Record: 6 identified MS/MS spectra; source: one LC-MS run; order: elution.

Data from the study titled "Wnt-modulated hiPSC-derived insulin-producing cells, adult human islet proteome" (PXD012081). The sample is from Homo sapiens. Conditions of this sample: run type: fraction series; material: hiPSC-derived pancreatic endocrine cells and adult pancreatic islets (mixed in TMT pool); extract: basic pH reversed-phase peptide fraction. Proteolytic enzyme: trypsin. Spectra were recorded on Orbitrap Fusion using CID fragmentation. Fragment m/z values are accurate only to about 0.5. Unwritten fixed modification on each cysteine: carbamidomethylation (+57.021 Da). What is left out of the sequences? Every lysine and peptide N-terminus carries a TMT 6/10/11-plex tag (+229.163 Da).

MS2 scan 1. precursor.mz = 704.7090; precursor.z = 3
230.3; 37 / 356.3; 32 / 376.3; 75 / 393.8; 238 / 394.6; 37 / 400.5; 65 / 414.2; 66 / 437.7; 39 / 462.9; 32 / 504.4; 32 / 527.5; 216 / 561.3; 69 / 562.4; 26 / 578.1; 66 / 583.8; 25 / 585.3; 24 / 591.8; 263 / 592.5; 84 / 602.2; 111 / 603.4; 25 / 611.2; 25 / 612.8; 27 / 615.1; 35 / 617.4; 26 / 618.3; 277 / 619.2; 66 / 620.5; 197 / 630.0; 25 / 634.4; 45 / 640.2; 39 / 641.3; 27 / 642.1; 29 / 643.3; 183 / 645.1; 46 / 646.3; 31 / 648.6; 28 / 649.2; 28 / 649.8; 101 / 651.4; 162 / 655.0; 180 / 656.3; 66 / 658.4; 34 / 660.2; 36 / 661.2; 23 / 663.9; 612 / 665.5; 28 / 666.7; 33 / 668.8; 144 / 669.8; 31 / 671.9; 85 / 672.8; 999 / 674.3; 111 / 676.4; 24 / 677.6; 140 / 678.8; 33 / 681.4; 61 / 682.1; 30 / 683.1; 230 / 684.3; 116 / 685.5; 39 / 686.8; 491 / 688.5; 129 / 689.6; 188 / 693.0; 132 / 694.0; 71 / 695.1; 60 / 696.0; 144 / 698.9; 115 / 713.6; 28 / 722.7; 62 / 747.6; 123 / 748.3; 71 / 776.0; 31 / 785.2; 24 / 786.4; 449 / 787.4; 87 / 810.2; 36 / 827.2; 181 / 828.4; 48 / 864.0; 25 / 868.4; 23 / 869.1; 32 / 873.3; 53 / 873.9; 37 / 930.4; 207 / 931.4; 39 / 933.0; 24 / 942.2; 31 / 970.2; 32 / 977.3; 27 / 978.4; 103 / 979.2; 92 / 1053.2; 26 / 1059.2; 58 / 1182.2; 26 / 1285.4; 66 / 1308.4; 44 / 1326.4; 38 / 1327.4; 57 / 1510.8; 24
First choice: RSEPQPEEGSPAGGQK (99%)
Calculated monoisotopic mass: 2111.1013 Da
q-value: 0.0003
From protein: DNA (cytosine-5)-methyltransferase 3A (DNMT3A, Q9Y6K1)
Taxon: Homo sapiens
Peaks accounted for:
376.3 y1
393.8 y6++
527.5 b7++
561.3 y3
562.4 y3 isotope
591.8 b8++
602.2 b3
603.4 b3 isotope
618.3 y4
619.2 y4 isotope
620.5 b9++
643.3 y11++
655.0 b10-H2O++
663.9 b10++
747.6 b12++ or y13-NH3++
786.4 y6
787.4 y6 isotope
827.2 b5
828.4 b5 isotope
864.0 y15++
869.1 b15++
873.3 y7
930.4 y8
931.4 y8 isotope
1285.4 y11
1326.4 b10
1510.8 y13

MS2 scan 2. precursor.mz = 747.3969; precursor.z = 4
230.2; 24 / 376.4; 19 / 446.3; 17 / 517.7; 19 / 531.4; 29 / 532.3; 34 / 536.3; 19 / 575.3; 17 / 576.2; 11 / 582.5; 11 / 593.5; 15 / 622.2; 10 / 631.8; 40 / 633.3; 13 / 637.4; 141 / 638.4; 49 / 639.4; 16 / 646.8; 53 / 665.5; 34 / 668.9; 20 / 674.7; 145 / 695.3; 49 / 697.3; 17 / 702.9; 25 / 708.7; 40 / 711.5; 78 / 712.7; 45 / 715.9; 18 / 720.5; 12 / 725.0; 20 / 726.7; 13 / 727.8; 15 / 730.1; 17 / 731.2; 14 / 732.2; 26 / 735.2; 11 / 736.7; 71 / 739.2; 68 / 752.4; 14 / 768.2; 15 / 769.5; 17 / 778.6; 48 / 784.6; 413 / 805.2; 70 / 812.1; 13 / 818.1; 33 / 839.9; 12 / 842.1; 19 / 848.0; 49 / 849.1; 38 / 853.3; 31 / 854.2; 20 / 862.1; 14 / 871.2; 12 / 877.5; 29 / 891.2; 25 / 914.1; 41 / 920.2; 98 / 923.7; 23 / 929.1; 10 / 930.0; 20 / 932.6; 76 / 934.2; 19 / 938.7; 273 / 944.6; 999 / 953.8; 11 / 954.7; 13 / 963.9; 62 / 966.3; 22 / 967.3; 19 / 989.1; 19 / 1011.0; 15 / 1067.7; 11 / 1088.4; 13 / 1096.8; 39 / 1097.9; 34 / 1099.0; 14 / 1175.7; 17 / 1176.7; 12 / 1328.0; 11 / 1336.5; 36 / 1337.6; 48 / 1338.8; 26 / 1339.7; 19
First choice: SEEKETEENKELTDTCK (99%)
Calculated monoisotopic mass: 2985.5624 Da
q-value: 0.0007
From protein: SWI/SNF complex subunit SMARCC1 (SMARCC1, Q92922)
Taxon: Homo sapiens
Peaks accounted for:
531.4 b5++
637.4 y3
638.4 y3 isotope
674.7 b11+++
853.3 y5
854.2 y5 isotope
932.6 b4

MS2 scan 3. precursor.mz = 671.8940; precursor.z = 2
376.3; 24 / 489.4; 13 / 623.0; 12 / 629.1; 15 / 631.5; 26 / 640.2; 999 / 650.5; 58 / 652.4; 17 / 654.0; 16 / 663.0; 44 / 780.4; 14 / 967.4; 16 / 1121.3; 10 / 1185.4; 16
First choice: SM(ox)VQYLK (85%); or M(ox)SLNYIK (5%)
Calculated monoisotopic mass: 1341.7732 Da
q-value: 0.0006
From protein: Isoamyl acetate-hydrolyzing esterase 1 homolog (IAH1, Q2TAA2)
Taxon: Homo sapiens
Peaks accounted for for the leading candidate:
376.3 y1
489.4 y2
652.4 y3
663.0 p-H2O++

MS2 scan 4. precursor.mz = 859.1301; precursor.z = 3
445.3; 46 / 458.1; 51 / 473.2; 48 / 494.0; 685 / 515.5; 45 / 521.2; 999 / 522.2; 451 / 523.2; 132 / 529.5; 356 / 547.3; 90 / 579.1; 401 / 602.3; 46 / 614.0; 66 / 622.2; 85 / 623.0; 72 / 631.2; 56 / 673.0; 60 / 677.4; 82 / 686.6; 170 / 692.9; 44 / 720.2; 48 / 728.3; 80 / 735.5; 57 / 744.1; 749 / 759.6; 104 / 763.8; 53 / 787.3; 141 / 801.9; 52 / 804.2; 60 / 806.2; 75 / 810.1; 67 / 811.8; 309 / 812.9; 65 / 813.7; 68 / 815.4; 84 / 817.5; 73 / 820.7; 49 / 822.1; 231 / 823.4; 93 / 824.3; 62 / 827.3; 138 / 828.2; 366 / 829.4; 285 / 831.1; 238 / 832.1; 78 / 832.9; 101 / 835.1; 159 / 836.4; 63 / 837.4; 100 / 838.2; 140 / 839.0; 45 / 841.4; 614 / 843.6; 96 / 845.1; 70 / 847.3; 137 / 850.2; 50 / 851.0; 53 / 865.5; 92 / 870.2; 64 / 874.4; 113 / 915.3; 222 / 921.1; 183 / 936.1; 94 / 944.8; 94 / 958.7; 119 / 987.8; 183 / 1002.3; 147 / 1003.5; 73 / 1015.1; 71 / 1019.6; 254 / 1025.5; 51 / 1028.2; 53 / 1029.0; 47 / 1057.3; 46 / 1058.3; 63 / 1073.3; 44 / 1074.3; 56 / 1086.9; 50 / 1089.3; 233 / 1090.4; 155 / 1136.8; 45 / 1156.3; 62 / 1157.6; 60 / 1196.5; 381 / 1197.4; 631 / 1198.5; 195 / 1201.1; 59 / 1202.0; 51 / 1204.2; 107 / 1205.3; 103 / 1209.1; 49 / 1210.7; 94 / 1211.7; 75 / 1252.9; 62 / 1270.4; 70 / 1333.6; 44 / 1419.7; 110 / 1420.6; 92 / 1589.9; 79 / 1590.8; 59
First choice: KLGNDAVSQDSSSPALSGVER (99%)
Calculated monoisotopic mass: 2574.3655 Da
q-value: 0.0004
From protein: F-actin-uncapping protein LRRC16A (CARMIL1, Q5VZK9)
Taxon: Homo sapiens
Peaks accounted for:
494.0 b5++
529.5 b6++
547.3 y5
579.1 b7++
622.2 b8++
686.6 b9++
744.1 b10++
759.6 y15++
787.3 b11++
828.2 y8
831.1 b12++
865.5 b13-H2O++
874.4 b13++
915.3 y9
958.7 b15++
1002.3 y10
1003.5 y10 isotope
1015.1 b16++
1086.9 b18++
1089.3 y11
1090.4 y11 isotope
1201.1 b20++
1204.2 y12
1205.3 y12 isotope
1419.7 y14
1420.6 y14 isotope

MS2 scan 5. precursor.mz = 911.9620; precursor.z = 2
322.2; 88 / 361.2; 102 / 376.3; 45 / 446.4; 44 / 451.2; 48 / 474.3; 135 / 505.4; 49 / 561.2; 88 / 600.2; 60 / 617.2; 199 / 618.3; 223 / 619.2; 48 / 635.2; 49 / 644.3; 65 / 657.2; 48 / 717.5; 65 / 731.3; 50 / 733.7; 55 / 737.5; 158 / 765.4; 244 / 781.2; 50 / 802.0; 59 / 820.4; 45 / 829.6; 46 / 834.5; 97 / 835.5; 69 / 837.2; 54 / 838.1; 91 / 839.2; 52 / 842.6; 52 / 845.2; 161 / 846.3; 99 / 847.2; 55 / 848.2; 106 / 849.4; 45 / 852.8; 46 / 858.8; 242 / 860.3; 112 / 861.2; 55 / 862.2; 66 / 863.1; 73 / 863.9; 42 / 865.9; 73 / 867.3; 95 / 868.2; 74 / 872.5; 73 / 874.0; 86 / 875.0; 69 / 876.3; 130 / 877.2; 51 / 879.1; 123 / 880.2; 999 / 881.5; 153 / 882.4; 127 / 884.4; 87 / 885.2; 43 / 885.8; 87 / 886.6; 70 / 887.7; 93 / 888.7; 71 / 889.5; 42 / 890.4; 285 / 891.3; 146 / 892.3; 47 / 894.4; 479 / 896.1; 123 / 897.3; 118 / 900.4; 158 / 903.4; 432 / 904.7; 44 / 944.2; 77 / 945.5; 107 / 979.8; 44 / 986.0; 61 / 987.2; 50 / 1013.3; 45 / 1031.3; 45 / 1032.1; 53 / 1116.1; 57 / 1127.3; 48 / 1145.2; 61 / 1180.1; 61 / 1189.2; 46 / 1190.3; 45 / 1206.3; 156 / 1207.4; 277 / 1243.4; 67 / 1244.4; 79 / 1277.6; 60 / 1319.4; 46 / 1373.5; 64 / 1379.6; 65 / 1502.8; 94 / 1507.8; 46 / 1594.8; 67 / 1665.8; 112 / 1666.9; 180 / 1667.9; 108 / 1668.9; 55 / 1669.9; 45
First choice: SQGDNNVSLVEEFR (90%)
Calculated monoisotopic mass: 1821.9060 Da
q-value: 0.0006
From protein: Ubiquitin carboxyl-terminal hydrolase 3 (USP3, Q9Y6I4)
Taxon: Homo sapiens
Peaks accounted for:
322.2 y2
474.3 a3
600.2 b4-NH3
617.2 b4
731.3 b5
845.2 b6
846.3 b6 isotope
862.2 y7-NH3
879.1 y7
944.2 b7
1013.3 b8-H2O
1031.3 b8
1127.3 b9-NH3
1206.3 y10
1243.4 b10

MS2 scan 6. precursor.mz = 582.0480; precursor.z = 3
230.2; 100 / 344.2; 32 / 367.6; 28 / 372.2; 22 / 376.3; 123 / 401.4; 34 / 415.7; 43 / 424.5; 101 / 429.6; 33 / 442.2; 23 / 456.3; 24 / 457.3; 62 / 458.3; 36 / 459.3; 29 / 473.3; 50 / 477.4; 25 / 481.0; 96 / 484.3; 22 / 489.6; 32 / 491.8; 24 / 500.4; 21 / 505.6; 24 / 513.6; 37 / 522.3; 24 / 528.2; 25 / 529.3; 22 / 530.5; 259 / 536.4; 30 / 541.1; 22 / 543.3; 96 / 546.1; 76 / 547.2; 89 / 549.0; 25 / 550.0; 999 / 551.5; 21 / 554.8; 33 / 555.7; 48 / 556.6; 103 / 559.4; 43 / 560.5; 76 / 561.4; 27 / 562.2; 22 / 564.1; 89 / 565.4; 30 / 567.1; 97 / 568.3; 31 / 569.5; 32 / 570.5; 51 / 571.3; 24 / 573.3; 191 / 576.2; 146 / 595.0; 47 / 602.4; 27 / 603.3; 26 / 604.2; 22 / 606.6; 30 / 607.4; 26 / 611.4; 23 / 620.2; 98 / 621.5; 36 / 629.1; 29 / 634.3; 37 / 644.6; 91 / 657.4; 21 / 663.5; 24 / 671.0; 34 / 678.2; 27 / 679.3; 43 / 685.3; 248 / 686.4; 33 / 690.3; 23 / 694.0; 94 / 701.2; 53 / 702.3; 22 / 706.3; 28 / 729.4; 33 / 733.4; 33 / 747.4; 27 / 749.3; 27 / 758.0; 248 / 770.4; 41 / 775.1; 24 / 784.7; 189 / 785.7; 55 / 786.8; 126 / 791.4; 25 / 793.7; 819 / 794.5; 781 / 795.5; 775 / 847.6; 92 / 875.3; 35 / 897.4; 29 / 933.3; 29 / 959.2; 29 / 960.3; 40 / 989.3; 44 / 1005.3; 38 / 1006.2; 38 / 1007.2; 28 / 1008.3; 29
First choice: GGLVEVINKK (99%)
Calculated monoisotopic mass: 1743.1227 Da
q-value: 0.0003
From protein: AT-rich interactive domain-containing protein 3A (ARID3A, Q99856)
Taxon: Homo sapiens
Peaks accounted for:
344.2 b2
376.3 y1
457.3 b3
481.0 y4++ or y9-H2O+++
530.5 y5++
556.6 b4
576.2 p-H2O+++
644.6 y7++
685.3 b5 or b9++
784.7 b6
785.7 b6 isotope
847.6 y3